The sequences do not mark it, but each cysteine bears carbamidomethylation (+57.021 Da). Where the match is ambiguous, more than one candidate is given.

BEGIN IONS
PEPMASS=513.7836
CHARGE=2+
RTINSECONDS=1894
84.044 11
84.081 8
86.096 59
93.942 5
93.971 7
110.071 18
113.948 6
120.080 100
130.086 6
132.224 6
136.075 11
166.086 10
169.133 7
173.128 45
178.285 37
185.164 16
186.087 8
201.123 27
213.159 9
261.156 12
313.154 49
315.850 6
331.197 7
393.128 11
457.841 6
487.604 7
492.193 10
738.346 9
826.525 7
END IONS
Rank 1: none found

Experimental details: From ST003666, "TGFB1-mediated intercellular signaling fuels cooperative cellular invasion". The sample was obtained from Homo sapiens. enzyme=trypsin. Fragmentation: HCD; instrument: Thermo Orbitrap Fusion Lumos Tribrid.